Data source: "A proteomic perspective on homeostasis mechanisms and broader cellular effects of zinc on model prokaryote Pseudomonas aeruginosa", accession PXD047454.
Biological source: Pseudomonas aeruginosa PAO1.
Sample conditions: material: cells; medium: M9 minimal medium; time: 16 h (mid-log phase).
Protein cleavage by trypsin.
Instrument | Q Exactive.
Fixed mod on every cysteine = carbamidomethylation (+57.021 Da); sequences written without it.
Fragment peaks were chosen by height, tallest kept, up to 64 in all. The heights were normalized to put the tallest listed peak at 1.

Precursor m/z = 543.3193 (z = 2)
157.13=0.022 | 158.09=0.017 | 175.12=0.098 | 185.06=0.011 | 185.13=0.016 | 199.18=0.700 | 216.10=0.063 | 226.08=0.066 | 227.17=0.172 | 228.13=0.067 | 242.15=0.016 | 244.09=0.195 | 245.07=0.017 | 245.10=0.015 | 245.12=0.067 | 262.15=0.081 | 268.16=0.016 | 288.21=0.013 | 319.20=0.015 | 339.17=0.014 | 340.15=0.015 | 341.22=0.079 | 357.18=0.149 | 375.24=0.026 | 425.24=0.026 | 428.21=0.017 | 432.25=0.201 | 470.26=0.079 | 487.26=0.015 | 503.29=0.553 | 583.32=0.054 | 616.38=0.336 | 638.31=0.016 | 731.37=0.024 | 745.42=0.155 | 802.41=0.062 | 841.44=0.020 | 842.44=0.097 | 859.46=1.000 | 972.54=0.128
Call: IINEIAGISR (confident, 99%)
Mods: none | Elemental formula: C47H84N14O15 | Calculated monoisotopic mass: 1084.6241 Da | Bonds covered: 9 of 9 | Taxon: Pseudomonas aeruginosa | Measured neutral mass: 1084.624 Da | Residues the ladder does not order: none
Identified fragments: 859.46 (y8), 199.18 (a2), 503.29 (y5), 616.38 (y6), 432.25 (y4), 244.09 (internal-NE), 227.17 (b2), 745.42 (y7), 357.18 (internal-INE), 972.54 (y9), 175.12 (y1), 842.44 (y8-NH3), 262.15 (y2), 470.26 (b4), 341.22 (b3), 245.12 (y2-NH3), 228.13 (internal-IN), 226.08 (internal-NE-H2O), 216.10 (internal-NE-CO), 375.24 (y3), 157.13 (internal-IA-CO), 841.44 (y8-H2O), 428.21 (internal-NEIA), 158.09 (y1-NH3), 242.15 (internal-IAG), 185.13 (internal-IA), 339.17 (internal-INE-H2O)